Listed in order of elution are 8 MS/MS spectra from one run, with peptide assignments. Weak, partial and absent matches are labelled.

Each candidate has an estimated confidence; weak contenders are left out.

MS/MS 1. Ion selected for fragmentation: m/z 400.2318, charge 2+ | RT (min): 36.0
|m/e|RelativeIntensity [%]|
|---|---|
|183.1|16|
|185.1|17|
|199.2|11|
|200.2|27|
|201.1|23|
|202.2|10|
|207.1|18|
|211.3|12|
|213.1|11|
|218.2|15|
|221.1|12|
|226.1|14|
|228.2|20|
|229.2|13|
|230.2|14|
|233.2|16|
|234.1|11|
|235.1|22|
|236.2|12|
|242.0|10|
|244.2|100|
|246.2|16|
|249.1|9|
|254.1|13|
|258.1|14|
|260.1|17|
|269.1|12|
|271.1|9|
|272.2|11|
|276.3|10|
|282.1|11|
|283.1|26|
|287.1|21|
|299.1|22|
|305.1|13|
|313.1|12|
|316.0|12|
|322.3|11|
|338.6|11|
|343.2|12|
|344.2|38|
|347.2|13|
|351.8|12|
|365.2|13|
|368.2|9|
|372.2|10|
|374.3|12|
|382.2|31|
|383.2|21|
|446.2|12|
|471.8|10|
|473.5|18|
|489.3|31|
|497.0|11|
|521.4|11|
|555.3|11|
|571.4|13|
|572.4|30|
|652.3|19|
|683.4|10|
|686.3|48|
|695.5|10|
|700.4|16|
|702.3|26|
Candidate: IDDLVPK, 0.60
Fragment ions: [(244.2, "y2"), (343.2, "y3"), (344.2, "b3"), (571.4, "y5"), (686.3, "y6")]

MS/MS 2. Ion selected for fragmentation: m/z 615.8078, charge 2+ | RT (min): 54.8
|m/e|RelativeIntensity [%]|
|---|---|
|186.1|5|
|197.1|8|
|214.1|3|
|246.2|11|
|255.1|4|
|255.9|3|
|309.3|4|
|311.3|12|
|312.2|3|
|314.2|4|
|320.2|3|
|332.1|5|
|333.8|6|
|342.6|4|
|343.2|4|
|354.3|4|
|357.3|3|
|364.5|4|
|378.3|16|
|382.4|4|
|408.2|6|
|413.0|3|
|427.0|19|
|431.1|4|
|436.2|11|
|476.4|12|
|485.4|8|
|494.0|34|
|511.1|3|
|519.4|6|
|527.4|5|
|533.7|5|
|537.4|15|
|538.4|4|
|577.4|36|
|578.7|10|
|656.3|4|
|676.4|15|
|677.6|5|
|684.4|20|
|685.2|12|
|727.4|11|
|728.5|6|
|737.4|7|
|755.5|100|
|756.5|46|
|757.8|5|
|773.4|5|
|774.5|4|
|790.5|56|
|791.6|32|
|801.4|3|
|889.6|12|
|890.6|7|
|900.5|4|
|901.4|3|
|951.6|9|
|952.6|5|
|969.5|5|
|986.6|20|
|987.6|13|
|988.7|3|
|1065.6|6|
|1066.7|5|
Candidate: no confident match

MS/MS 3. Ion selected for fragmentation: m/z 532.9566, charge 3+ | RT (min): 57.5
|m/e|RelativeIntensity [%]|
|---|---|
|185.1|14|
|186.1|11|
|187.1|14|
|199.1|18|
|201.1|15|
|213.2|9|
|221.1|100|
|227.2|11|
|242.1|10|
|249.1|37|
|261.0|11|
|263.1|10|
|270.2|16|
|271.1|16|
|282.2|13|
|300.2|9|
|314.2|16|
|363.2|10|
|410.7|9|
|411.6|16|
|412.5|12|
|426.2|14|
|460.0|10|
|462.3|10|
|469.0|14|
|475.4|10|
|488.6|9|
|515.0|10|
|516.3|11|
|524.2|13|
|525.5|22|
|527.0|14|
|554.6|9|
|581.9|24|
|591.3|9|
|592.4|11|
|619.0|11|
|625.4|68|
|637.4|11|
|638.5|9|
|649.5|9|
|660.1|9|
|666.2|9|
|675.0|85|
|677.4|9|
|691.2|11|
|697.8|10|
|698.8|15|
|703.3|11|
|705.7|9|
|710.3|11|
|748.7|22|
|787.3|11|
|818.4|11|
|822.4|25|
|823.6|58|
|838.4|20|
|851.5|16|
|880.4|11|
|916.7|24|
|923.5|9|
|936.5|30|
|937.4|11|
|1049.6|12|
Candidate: TFVSLLIC[+57.0215]EHHLK, 0.95
Monoisotopic mass: 1595.8494 Da
Fragment ions: [(221.1, "a2"), (249.1, "b2"), (469.0, "y7++"), (516.3, "y4-H2O or y8-H2O++"), (525.5, "y8++"), (581.9, "y9++"), (625.4, "y10++"), (675.0, "y11++"), (748.7, "y12++"), (823.6, "y6"), (936.5, "y7"), (937.4, "y7 isotope"), (1049.6, "y8")]

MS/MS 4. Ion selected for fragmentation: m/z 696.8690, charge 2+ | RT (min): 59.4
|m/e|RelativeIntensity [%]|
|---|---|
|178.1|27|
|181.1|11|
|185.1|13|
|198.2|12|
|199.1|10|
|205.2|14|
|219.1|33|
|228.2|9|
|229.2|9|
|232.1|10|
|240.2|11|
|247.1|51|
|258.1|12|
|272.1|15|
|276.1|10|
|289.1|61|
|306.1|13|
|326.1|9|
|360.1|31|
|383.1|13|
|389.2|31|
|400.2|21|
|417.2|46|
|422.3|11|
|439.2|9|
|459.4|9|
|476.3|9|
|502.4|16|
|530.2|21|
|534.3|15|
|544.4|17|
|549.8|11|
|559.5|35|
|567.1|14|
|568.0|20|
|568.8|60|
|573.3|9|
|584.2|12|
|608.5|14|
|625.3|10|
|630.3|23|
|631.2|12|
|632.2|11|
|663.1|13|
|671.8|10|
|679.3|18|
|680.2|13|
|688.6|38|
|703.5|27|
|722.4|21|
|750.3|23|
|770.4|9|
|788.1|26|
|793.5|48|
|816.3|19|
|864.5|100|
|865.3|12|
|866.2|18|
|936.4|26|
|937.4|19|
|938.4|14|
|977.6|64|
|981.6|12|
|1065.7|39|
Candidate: unknown

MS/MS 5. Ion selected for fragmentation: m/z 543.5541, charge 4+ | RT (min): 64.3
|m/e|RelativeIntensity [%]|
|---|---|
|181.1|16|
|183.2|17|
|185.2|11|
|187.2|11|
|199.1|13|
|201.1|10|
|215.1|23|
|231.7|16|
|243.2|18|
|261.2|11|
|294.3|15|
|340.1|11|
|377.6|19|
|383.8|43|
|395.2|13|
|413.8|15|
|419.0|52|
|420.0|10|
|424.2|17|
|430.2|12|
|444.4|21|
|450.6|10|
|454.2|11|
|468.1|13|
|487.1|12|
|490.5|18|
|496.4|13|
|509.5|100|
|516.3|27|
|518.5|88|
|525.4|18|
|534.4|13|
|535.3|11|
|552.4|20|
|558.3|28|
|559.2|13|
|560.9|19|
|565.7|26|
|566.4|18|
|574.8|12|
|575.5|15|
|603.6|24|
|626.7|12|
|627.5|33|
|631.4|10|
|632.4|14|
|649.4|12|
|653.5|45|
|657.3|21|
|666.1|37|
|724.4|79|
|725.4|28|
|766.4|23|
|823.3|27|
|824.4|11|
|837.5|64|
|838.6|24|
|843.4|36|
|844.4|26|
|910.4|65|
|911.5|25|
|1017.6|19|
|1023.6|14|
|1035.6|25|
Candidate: no peptide assigned

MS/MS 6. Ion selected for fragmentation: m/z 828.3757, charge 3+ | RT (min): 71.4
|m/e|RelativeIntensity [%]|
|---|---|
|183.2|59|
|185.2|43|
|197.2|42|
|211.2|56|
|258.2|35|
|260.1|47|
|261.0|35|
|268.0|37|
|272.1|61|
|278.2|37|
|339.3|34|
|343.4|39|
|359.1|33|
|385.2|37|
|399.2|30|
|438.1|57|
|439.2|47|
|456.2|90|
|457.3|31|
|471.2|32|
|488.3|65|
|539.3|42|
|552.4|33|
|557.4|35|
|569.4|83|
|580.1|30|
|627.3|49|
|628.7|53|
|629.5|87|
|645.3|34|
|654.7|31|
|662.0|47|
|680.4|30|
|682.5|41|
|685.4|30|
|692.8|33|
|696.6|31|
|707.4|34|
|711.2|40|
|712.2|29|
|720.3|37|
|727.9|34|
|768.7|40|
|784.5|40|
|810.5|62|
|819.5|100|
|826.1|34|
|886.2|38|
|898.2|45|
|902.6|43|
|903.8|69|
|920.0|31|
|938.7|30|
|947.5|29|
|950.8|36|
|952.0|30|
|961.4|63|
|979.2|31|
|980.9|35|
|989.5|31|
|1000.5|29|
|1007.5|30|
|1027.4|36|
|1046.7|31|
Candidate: no peptide assigned

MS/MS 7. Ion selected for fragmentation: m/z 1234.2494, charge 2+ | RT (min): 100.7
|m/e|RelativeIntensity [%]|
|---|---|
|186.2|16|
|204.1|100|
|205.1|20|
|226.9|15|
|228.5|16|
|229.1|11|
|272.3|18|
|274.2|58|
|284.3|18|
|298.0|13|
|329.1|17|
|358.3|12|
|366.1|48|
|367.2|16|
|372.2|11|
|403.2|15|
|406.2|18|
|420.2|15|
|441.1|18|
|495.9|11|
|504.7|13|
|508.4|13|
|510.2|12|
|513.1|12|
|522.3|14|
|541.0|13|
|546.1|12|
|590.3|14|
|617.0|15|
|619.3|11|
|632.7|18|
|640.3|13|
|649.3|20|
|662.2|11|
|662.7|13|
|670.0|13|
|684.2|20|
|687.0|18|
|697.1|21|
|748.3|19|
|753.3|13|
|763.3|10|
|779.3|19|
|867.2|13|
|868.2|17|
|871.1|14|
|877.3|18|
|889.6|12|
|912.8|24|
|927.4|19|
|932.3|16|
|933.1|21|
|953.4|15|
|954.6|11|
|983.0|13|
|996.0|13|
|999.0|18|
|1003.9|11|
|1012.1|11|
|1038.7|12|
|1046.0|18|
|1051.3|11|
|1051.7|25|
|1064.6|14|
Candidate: unidentified

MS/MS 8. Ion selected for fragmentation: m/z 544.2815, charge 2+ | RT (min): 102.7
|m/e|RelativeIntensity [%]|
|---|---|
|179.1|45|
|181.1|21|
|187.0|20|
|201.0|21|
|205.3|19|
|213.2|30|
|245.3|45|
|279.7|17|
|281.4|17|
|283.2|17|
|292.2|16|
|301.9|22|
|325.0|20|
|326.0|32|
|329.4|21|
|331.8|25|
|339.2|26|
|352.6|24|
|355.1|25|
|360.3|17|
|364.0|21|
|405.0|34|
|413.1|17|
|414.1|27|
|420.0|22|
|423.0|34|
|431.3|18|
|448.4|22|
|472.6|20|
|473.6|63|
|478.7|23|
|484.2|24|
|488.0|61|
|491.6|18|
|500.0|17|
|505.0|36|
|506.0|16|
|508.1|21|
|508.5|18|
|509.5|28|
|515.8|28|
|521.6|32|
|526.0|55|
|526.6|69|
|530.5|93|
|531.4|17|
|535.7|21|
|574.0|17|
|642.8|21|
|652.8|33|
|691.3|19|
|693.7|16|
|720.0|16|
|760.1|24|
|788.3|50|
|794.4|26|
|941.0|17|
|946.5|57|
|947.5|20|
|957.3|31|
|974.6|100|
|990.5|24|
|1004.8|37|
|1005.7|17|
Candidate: unassigned

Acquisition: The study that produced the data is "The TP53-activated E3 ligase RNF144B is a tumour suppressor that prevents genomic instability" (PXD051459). The sample is from Mus musculus. The study asks which proteins the TP53 target E3 ubiquitin ligase RNF144B controls during suppression of transformation. Oncogene-expressing (E1A and HRas G12V) mouse embryonic fibroblasts carrying a control shRNA against Renilla luciferase or an shRNA against Rnf144b were compared by label-free steady-state proteomics in three biological replicates each. Recorded for this sample: material: oncogene-expressing (E1A, HRas G12V) mouse embryonic fibroblasts; genotype: control shRNA (Renilla); medium: DMEM with 10% FBS. Enzyme: trypsin. MS/MS on Orbitrap Eclipse, fragmentation by HCD. Fragment masses are of low resolution, good to about 0.5 m/z.